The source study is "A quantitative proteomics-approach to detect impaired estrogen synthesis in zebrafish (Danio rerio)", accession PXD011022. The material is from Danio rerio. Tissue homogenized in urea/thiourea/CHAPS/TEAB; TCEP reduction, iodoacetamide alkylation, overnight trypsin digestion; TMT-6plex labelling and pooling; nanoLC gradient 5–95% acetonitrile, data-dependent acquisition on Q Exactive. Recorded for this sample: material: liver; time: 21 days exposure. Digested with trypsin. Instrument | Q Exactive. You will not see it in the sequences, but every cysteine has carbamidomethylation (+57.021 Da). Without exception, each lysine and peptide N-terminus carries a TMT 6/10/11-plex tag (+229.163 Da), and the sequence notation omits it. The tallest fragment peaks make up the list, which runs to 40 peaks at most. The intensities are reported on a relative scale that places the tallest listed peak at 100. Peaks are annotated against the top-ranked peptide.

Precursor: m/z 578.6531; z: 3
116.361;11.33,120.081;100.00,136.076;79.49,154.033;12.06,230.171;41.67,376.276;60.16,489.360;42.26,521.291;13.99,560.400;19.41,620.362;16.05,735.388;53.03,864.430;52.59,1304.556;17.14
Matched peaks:
| m/z | ion |
|---|---|
| 120.081 | F immonium |
| 136.076 | Y immonium |
| 230.171 | tag ion |
| 376.276 | y1 |
| 489.360 | y2 |
| 521.291 | b2 |
| 560.400 | y3 |
| 620.362 | b3 |
| 735.388 | b4 |
| 864.430 | b5 |
Proposed peptide: QYVDEYFAIK
Estimated confidence: very high
Other candidates: none close
Formula: C77[13C]8H126N14[15N]2O22 | Calculated mass: 1732.9442 Da | Mass error: -3.9 ppm | Bonds covered: 7 of 9 | Source protein: Apolipoprotein Bb, tandem duplicate 1 isoform X1 (apobb.1, A0A8M2B7H0) | Location: 2102-2111 | Precursor neutral mass: 1732.937 Da